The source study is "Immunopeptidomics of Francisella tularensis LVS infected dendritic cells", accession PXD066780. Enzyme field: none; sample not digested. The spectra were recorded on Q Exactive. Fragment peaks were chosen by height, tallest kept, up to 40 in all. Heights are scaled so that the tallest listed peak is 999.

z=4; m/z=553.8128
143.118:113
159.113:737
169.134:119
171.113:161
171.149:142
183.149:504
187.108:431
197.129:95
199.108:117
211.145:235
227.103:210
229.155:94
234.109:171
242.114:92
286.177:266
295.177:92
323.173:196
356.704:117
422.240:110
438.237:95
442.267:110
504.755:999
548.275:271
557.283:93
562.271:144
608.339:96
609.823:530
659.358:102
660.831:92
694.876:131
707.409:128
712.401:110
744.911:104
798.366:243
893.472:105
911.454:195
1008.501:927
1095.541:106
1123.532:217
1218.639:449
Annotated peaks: 798.37 y6; 911.45 y7 +L; 1008.50 y8 +P; 504.76 y8(2+); 1218.64 y10 +PL; 609.82 y10(2+); 659.36 y11(2+) +V; 694.88 y12(2+) +A; 187.11 b2 +SV; 286.18 b3 +V; 442.27 b5 +VG; 608.34 b7-H2O; 707.41 b8-H2O; 159.11 a2; 143.12 int(VA-CO); 169.13 int(VP-CO); 171.11 int(VA); 183.15 int(PL-CO); 197.13 int(VP); 211.15 int(PL); 242.11 int(GPS); 712.40 int(PLHRAH)
Sequence: SVVVGPSVVAVPLPLHRAHYD, 0.90
PTMs: none
Elemental formula: C102H162N28O27
Matched intensity: 73%
Bonds covered: 9 of 20
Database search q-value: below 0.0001
Protein match: Alpha-2-HS-glycoprotein (AHSG, P12763)
Protein positions: 290-310
Organism: Bos taurus
Neutral mass: 2211.222 Da
Stretches of unproven order: S1-V2, V4-G5, P6-V9, P12-L13, H16-D21